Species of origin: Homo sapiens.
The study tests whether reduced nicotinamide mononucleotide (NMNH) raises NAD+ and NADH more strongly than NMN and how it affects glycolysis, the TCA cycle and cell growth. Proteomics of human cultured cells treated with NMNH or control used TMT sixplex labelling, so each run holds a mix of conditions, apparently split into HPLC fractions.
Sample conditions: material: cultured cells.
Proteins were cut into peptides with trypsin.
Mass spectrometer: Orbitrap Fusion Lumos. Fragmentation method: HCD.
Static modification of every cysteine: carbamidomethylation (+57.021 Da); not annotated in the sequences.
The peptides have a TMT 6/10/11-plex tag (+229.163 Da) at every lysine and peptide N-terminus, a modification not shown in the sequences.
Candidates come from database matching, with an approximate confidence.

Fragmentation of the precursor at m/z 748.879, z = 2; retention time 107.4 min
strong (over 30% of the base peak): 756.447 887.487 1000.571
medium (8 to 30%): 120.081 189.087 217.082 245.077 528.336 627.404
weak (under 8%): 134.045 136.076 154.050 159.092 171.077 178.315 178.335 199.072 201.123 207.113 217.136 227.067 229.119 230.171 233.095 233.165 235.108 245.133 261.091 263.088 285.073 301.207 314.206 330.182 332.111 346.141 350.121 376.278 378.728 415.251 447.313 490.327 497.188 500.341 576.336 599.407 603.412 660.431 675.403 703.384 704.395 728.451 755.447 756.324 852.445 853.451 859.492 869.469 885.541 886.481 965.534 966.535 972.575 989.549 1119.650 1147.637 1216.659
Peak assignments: 120.081 imm. F; 134.045 y1; 189.087 int SE-CO; 199.072 int SE-H2O; 201.123 int VE-CO; 207.113 int FS-CO; 217.082 int SE; 217.136 int ML-CO; 229.119 int VE; 230.171 tag ion; 233.095 int EM-CO; 235.108 int FS; 245.077 y2-H2O; 245.133 int ML; 261.091 int EM; 263.088 y2; 301.207 b1; 332.111 y3-H2O; 350.121 y3; 415.251 b2; 497.188 y4; 500.341 a3; 528.336 b3; 599.407 a4; 627.404 b4; 728.451 a5; 756.447 b5; 859.492 a6; 869.469 b6-H2O; 887.487 b6; 972.575 a7; 1000.571 b7; 1119.650 a8; 1147.637 b8; 1216.659 b9-H2O
Interpretation: ANLVEMLFSED
Confidence: 99%
PTMs: only the fixed ones; Chemical formula: C63[13C]4H106N13[15N]O22S; Calculated mass: 1495.7431 Da; Intensity explained: 85%; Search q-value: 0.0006; From protein: Thioredoxin domain-containing protein 17 (TXNDC17, Q9BRA2); Precursor neutral mass: 1495.743 Da; Residues the ladder does not order: none